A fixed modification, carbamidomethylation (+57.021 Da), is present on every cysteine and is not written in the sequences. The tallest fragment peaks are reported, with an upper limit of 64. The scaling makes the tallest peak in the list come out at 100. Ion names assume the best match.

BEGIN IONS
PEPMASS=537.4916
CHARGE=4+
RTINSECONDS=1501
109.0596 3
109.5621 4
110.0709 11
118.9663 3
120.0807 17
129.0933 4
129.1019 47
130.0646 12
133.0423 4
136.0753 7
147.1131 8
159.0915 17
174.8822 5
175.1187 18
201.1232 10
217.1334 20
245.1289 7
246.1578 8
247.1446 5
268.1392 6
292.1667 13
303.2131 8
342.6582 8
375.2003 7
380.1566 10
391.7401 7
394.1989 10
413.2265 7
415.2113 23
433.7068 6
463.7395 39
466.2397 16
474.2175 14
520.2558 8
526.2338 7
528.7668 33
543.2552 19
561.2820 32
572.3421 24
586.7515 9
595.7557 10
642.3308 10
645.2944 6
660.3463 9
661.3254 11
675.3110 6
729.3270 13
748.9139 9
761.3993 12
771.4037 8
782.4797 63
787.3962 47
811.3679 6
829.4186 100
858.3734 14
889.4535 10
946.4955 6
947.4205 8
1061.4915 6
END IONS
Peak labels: 175.1187 -> y1+, 303.2131 -> y2+, 787.3962 -> y6+, 394.1989 -> y6++, 947.4205 -> y7+, 474.2175 -> y7++, 595.7557 -> y9++, 645.2944 -> y10++, 543.2552 -> b4+, 729.3270 -> b5+, 858.3734 -> b6+, 586.7515 -> y9-H2O++, 268.1392 -> b2-NH3+, 526.2338 -> b4-NH3+, 133.0423 -> imm(C(cam)), 159.0915 -> imm(W)
Leading candidate: QREEWEVENCPEEEKR (prob. 0.99)
Mods: only the fixed ones
Monoisotopic mass: 2145.9385 Da
Share of listed intensity explained: 24%
Backbone bonds with an ion: 8 of 15
Protein: Integral membrane protein, putative (TGME49_266800, A0A125YL81)
Organism: Toxoplasma gondii

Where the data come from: The sample comes from Toxoplasma gondii ME49. Experimental condition: strain: ME49; extract: in-gel tryptic digest. The peptides result from digestion with trypsin. Instrument for these spectra: Orbitrap Eclipse.